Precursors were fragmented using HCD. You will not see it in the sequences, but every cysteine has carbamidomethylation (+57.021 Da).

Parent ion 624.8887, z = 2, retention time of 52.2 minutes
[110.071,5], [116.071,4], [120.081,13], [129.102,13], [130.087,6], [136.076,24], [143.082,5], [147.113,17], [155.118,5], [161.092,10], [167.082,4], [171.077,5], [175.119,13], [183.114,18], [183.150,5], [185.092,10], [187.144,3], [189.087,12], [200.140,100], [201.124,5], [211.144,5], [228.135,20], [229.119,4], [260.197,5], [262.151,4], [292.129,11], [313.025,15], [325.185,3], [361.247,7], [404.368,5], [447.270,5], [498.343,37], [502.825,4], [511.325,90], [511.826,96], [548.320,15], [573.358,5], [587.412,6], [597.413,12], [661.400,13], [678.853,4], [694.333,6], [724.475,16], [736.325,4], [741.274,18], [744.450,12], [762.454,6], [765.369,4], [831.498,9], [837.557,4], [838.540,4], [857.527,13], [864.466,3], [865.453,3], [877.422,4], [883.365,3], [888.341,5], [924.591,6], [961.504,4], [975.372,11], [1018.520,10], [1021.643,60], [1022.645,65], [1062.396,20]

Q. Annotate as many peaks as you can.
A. 200.140 is a2, 511.826 is y9 2+ 13C, 511.325 is y9 2+, 1022.645 is y9 13C, 1021.643 is y9, 228.135 is b2, 147.113 is y1, 724.475 is y6, 548.320 is int(PSLHL), 129.102 is y1-H2O, 661.400 is int(PSLHLI), 361.247 is y3, 924.591 is y8, 130.087 is y1-NH3, 587.412 is y5, 110.071 is H immonium, 260.197 is y2, 837.557 is y7, 325.185 is b3

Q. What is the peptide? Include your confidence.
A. NLPSLHLITIK
Match confidence: 99%
Competing matches: nothing close

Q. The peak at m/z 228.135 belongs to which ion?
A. Identity of m/z 228.135: b2 - the first 2 residues (NL), charge 1+.

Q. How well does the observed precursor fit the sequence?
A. The expected m/z is 624.8874, making the error +2.2 ppm.

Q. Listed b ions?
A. b2 and b3.